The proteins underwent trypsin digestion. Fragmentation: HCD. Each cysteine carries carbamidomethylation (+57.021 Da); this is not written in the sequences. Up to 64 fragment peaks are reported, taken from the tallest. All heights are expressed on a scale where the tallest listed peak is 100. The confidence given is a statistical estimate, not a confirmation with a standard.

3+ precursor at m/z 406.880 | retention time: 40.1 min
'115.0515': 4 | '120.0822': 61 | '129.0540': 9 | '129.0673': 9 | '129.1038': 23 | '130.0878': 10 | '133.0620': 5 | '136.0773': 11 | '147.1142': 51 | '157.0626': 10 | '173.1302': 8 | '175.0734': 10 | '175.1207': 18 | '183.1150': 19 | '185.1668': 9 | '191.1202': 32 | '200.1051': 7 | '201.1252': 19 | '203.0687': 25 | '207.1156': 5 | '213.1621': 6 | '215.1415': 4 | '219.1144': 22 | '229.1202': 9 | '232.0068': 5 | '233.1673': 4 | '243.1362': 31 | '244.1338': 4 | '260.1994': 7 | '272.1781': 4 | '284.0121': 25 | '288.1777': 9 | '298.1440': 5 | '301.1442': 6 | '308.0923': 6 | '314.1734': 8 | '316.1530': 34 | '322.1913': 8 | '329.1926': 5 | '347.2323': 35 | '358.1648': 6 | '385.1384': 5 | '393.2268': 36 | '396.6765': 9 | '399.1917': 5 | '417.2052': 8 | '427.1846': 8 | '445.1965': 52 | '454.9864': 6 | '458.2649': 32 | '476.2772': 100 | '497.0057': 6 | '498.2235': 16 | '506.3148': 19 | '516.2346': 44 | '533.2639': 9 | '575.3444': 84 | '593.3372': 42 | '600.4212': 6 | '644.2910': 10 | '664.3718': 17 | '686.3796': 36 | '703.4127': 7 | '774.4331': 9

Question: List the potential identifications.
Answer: {"SDLEAQVESLK": "confident"}

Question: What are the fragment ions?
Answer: y1 = 147.11 | y2 = 260.20 | y3 = 347.23 | y4 = 476.28 | y5 = 575.34 | y5(2+) = 288.18 | b2 = 203.07 | b3 = 316.15 | b4 = 445.20 | b5 = 516.23 | b6 = 644.29 | y1-18 = 129.10 | y1-17 = 130.09 | y4-18 = 458.26 | y6-17 = 686.38 | b3-18 = 298.14 | b4-18 = 427.18 | b5-18 = 498.22 | a2 = 175.07 | a4 = 417.21 | int. SL-28 = 173.13 | int. SL-18 = 183.12 | int. AQ = 200.11 | int. SL = 201.13 | int. LE-28 = 215.14 | int. DL = 229.12 | int. LE = 243.14 | int. LEA = 314.17 | int. DLE = 358.16